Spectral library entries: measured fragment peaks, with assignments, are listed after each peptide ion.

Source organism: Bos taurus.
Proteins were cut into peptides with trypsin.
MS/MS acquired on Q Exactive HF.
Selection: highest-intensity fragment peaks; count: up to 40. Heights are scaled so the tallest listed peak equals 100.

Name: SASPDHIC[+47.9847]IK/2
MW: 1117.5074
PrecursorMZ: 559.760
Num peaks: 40
84.0446 9
84.0812 23 imm(K-NH3)
86.0968 37 imm(L/I)
101.0711 10
102.0550 7
110.0714 12 imm(H)
129.1022 33 y1-H2O
130.0864 32 y1-NH3
131.0816 31 a2
136.0755 19
147.1127 100 y1
159.0763 42 b2
175.1192 12
185.1279 5
200.1033 12
201.0867 6
201.1234 24
242.1857 9 y2-H2O
246.1073 11 b3
247.1435 6
255.1714 5
260.1968 76 y2
261.1580 7
299.1699 7
300.1913 49
359.2627 13
411.1916 16 y3
413.2755 7
437.2123 13 y7^2
463.2278 10 internal-PDHI
480.7253 7 y8^2
532.2503 6
550.2642 10
593.3008 7
614.2253 10 internal-PDHIC[+47.9847]
645.3355 7
708.3284 13 b7
732.3649 7
751.3745 11
873.4056 8 y7
Certainty: probable